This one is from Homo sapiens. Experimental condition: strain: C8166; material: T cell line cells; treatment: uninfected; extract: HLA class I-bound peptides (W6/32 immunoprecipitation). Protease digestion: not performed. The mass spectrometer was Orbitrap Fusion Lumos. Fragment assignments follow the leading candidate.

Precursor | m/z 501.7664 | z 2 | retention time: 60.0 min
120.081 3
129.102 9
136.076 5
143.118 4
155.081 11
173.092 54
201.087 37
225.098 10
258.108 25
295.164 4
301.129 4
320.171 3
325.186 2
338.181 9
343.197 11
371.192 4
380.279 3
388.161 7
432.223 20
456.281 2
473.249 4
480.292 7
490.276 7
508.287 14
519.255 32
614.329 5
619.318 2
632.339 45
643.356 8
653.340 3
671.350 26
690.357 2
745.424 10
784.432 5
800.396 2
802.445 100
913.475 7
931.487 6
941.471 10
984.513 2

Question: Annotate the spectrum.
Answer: 295.164: y2; 432.223: y3; 519.255: y4; 632.339: y5; 745.424: y6; 802.445: y7; 931.487: y8; 201.087: b2; 258.108: b3; 371.192: b4; 614.329: y5-H2O; 784.432: y7-H2O; 913.475: y8-H2O; 690.357: b7-H2O; 173.092: a2; 343.197: a4; 225.098: int(SH); 301.129: int(HY); 320.171: int(LSH-H2O); 338.181: int(LSH); 388.161: int(SHY); 136.076: Y immonium

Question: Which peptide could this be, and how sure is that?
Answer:
* AEGLLSHYL [99%]